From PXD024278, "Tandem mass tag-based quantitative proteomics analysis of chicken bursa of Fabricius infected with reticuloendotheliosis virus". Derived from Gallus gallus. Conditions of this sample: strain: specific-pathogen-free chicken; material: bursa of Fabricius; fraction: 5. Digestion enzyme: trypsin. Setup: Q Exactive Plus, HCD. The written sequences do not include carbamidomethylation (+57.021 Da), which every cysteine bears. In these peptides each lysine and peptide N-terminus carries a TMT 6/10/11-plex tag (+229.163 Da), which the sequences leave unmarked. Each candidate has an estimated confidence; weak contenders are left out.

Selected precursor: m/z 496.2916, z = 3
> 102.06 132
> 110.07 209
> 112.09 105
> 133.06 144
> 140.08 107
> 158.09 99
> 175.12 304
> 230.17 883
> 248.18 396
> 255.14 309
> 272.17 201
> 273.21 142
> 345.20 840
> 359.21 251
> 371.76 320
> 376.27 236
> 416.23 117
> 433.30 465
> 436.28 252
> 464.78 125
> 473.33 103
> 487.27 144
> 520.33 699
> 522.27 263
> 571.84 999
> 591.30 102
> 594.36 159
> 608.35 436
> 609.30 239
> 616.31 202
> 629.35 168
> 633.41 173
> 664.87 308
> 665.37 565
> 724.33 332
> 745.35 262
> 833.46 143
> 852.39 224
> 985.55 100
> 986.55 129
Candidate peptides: {"N(deam)AAEELKPR": "firm, 99%"}
Share of listed intensity explained: 49%; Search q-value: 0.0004; Protein: Rae1 protein homolog (RAE1, A0A8V0YXB8); Residues: 418-426; Measured neutral mass: 1485.853 Da; Order taken from the database: L6-K7
Peak identities:
ion	m/z
Imm-E	102.06
Imm-R-NH3	112.09
y1-NH3	158.09
y1	175.12
cleaved tag	230.17
y2-NH3	255.14
y2	272.17
b1	345.20
y4^2+	371.76
b2	416.23
y5^2+	436.28
b3	487.27
y8^2+	571.84
b7^2+	608.35
b4	616.31
b5	745.35